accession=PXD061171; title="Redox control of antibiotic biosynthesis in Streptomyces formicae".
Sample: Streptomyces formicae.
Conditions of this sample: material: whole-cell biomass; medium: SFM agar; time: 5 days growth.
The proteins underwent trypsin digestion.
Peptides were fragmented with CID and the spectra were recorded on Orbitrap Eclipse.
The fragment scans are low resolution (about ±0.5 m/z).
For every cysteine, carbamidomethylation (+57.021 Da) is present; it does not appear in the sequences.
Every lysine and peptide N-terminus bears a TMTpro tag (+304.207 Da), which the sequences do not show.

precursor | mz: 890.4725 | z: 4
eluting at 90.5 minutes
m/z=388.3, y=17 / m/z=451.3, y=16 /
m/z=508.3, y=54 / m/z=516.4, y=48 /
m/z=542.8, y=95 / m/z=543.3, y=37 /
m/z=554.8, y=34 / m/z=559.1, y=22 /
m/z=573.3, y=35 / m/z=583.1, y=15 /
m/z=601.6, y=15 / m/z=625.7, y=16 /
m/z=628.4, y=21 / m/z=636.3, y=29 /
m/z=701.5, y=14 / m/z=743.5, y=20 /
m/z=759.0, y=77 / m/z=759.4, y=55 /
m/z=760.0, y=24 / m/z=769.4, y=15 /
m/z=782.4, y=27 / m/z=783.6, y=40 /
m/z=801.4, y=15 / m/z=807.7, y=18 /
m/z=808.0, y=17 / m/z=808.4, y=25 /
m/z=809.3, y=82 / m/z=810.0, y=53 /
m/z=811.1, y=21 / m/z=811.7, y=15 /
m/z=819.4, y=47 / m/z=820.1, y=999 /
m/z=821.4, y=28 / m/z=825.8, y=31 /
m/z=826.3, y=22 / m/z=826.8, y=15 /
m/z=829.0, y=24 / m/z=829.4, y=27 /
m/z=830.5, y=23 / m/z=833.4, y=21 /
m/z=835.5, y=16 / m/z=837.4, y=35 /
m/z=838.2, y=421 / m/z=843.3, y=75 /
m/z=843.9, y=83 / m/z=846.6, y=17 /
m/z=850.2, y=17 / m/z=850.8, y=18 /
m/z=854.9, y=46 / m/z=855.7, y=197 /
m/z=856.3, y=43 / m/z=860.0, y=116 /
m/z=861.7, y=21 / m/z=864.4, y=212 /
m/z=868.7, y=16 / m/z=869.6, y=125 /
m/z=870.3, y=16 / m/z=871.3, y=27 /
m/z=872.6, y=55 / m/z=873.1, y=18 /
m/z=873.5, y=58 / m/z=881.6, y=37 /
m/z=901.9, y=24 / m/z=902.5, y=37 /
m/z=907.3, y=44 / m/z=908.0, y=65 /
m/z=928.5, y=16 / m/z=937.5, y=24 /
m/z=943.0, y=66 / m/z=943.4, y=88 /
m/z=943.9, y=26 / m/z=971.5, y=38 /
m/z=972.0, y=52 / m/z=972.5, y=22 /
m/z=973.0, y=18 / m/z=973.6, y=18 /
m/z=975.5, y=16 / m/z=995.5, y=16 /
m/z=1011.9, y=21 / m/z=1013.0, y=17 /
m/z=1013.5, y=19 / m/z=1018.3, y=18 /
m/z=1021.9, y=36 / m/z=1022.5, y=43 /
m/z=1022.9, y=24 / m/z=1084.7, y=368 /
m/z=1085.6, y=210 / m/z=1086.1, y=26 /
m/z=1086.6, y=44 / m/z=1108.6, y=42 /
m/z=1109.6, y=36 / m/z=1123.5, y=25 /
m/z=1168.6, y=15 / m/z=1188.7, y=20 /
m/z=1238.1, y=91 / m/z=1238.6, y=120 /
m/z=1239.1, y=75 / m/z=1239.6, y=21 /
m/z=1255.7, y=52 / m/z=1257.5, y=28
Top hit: AQDYVNLFDDEAAGAGTKPGFFQGK
Confidence in the match: almost certain
Chemical formula: C143[13C]21H247N33[15N]6O48
Calculated mass: 3557.8612 Da
Bond coverage: 10 of 24
Protein: Alpha-1,2-mannosidase (KY5_6162c, A0A291QH95)
Protein positions: 881-905
Taxon: Streptomyces formicae
Measured neutral mass: 3557.861 Da
Residues whose order the peaks leave open: A1-Y4, V5-N6, D9-A15, T17-K18, P19-F21, G24-K25
Identified fragments: 508.3 y2; 542.8 y7 2+; 636.3 y3; 782.4 b4; 783.6 y4; 809.3 y9 2+; 838.2 y10 2+; 855.7 y19 3+; 864.4 b5-NH3; 943.4 b15 2+; 1084.7 y7; 1085.6 y7 M+1; 1108.6 b7; 1109.6 b7 M+1; 1238.1 b18 2+; 1255.7 b8